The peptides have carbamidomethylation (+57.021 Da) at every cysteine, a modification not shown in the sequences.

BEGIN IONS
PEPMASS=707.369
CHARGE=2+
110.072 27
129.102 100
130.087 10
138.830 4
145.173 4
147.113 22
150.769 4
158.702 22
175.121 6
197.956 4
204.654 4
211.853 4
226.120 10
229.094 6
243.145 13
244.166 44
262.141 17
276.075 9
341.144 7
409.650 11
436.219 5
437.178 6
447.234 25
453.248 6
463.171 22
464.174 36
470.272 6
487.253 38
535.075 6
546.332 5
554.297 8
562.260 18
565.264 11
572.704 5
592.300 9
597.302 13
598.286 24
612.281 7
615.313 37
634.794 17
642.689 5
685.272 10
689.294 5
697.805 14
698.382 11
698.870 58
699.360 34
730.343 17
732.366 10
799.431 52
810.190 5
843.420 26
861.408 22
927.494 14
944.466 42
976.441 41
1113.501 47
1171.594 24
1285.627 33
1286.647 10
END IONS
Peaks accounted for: 147.113 is y1; 262.141 is y2; 487.253 is y4; 615.313 is y5; 730.343 is y6; 843.420 is y7; 944.466 is y8; 1171.594 is y10; 1285.627 is y11; 243.145 is b2; 470.272 is b4; 799.431 is b7; 927.494 is b8; 129.102 is y1-H2O; 130.087 is y1-NH3; 597.302 is y5-H2O; 598.286 is y5-NH3; 226.120 is b2-NH3; 453.248 is b4-NH3; 554.297 is b5-NH3; 229.094 is internal-NN; 341.144 is internal-DQP
Sequence: KNNLTLDQPQDK
Certainty: 99%
Calculated monoisotopic mass: 1412.7260 Da
Protein's organism: Homo sapiens
Neutral mass: 1412.723 Da

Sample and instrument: The analysed material came from Homo sapiens. Experimental condition: strain: HCT116; material: cells; treatment: DSP crosslinking; extract: immunoprecipitation, on-bead tryptic digest. The digesting enzyme was trypsin. The instrument was Q Exactive Plus. Note that fragments of known charge are reported as if singly charged.